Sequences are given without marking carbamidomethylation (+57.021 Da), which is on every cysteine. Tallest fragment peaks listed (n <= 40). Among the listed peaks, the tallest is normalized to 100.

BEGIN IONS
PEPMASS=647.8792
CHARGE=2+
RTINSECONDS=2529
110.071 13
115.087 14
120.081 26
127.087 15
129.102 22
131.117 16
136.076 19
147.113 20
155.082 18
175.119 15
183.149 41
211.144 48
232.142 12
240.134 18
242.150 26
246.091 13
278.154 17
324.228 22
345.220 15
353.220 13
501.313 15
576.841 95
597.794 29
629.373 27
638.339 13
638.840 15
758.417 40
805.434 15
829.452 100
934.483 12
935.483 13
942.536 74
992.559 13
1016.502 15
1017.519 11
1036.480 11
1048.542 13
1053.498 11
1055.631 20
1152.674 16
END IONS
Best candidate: AAPLLAEQGVLGR
Confidence in the match: very strong
PTMs: none
Calculated mass: 1293.7405 Da
Error: +2.6 ppm
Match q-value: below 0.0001
Peak annotations: 115.09: a2 | 175.12: y1 | 183.15: int. PL-CO | 211.14: int. PL | 232.14: y2 | 240.13: b3 | 324.23: int. PLL | 345.22: y3 | 353.22: b4 | 501.31: y5 | 576.84: y11(2+) | 629.37: y6 | 758.42: y7 | 829.45: y8 | 942.54: y9 | 1152.67: y11

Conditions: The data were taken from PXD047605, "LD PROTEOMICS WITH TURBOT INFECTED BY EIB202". Species: Scophthalmus maximus. Conditions of this sample: material: liver lipid droplets; time: 48 hours post-injection; treatment: PBS injection (control). Cleaved with trypsin. Spectra were recorded on Q Exactive HF using HCD fragmentation.